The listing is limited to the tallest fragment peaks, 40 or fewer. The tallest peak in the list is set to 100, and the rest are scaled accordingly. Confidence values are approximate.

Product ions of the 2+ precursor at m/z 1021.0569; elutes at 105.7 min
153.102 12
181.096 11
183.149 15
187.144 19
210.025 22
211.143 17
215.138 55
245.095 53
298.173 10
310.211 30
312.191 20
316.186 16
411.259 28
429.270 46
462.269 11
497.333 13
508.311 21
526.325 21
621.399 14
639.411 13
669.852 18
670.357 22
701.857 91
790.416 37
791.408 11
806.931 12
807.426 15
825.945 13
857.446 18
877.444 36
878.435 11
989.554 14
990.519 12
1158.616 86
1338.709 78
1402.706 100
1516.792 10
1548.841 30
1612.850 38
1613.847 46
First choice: LTITPIPM[Oxidation]PALSPTMEKGK - 99%
Modified residues: oxidation on M8
Theoretical neutral mass: 2040.0999 Da
Error: -0.3 ppm
Explained intensity: 84%
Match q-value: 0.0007
Observed mass: 2040.099 Da
Peptide ends: one end was not made by the enzyme
Order not fixed by the main ion series: L1-T2, P7-M8, P9-A10, P13-K19
Identified fragments: y7 (790.416); y8 (877.444); y9 (990.519); y11 (1158.616); y13 (1402.706); y13^2 (701.857); y15 (1612.850); y15^2 (806.931); y16^2 (857.446); b2 (215.138); b4 (429.270); b5 (526.325); b6 (639.411); y13-CH4SO (1338.709); y15-CH4SO (1548.841); b3-H2O (310.211); b4-H2O (411.259); b5-H2O (508.311); b6-H2O (621.399); a2 (187.144); internal PI-CO (183.149); internal PI (211.143); internal PM[Oxidation] (245.095); internal ITP (312.191); internal TIT (316.186); y15^2 isotope (807.426); y15 isotope (1613.847)

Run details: Species listed for the study: Leishmania tarentolae and Trypanosoma cruzi cruzi. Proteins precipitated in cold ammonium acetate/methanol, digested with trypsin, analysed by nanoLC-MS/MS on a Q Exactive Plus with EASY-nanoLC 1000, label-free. The protease here was trypsin.